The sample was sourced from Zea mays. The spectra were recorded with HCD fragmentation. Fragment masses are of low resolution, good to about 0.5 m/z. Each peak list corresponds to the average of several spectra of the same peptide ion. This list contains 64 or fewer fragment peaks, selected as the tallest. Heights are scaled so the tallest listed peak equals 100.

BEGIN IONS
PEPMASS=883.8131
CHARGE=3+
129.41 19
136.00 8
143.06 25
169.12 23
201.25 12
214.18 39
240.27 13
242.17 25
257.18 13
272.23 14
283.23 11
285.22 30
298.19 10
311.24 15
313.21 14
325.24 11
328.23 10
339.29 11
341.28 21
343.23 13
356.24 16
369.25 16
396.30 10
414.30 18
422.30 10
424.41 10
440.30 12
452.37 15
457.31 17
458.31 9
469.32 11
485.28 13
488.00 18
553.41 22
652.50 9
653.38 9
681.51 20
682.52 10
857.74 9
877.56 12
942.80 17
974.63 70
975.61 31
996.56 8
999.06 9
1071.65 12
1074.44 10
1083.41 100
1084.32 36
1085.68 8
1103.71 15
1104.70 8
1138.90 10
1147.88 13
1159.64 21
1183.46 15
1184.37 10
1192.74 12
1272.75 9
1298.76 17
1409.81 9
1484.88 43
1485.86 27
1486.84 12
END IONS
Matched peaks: y4 (452.37); y5 +T (553.41); y6 +V (652.50); y8 +PQ (877.56); y9 +P (974.63); y9^2+ (488.00); y10 +E (1103.71); y14 (1484.88); y16^2+ +TK (857.74); y18^2+ +GL (942.80); y19^2+ +L (999.06); y21^2+ +PA (1083.41); y22^2+ +E (1147.88); y23^2+ +A (1183.46); b2 +AA (143.06); b3 +A (214.18); b4 +A (285.22); b5 +A (356.24); b6 +E (485.28); y10-H2O (1085.68); a4 (257.18); a5 (328.23); a6 (457.31); y9 iso1 (975.61); y10 iso1 (1104.70); y14 iso1 (1485.86)
Likeliest peptide: AAAAAEPALGLTKPNAVEPPQVTFSAK - almost certain, 99%
Monoisotopic mass: 2648.4174 Da | Matched intensity: 54% | Order not shown by the fragments: P7-A8, G10-L11, T12-K13, P14-V17, P20-Q21, F24-K27